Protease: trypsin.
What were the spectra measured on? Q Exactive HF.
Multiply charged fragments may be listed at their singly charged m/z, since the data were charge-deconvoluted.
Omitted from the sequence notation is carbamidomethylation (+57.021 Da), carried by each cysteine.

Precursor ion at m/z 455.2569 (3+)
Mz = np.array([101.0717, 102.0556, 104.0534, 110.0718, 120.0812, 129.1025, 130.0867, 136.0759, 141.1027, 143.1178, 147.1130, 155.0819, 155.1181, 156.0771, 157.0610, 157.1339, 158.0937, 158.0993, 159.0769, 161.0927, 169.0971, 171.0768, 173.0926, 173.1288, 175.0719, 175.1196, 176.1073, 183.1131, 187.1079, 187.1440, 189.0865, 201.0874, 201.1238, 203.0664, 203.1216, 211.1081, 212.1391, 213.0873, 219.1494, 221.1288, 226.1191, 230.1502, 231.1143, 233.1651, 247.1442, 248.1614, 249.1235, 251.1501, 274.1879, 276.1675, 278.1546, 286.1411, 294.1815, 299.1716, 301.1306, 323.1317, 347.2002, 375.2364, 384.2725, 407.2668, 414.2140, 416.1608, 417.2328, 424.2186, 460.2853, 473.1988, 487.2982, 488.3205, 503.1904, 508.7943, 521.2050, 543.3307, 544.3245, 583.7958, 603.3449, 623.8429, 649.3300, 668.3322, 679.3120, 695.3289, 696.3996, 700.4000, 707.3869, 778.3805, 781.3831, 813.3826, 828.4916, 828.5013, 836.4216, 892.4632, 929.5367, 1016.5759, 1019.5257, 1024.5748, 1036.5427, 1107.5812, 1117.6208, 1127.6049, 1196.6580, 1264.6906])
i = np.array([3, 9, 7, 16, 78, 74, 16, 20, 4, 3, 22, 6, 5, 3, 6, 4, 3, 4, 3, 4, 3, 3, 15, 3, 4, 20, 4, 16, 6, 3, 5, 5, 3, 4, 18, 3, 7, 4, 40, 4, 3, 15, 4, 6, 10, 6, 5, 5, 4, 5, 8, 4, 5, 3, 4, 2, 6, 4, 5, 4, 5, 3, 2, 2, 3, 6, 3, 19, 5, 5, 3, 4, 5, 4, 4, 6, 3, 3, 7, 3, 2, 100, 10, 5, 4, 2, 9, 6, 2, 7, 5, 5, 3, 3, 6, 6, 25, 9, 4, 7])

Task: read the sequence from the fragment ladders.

Precursor (3+) at m/z 455.2569: neutral mass 1362.749 Da.

From the C-terminus, the y series, with water plus one proton (19.018) as its origin:
y1 175.1196: +156.1018 = R
y2 276.1675: +101.0479 = T
y3 375.2364: +99.0689 = V
y4 488.3205: +113.0841 = L/I
y5 603.3449: +115.0244 = D
y6 700.4000: +97.0551 = P
y7 828.4916: +128.0916 = K
y8 929.5367: +101.0451 = T
y9 1016.5759: +87.0392 = S
y10 1117.6208: +101.0449 = T
y11 1264.6906: +147.0698 = F
Subtracting the last y ion from MH+: 99.07 = V

The matched sequence, VFTSTKPDIVTR, has a theoretical mass of 1362.751 Da. These steps cannot tell L from I.

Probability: 99%
Annotation: 120.0812 -> immonium F, 158.0937 -> y1-NH3, 175.1196 -> y1, 219.1494 -> a2, 247.1442 -> b2, 276.1675 -> y2, 375.2364 -> y3, 488.3205 -> y4, 508.7943 -> y9^2, 603.3449 -> y5, 623.8429 -> y11-H2O^2, 700.4000 -> y6, 828.4916 -> y7, 929.5367 -> y8, 1016.5759 -> y9, 1117.6208 -> y10, 1264.6906 -> y11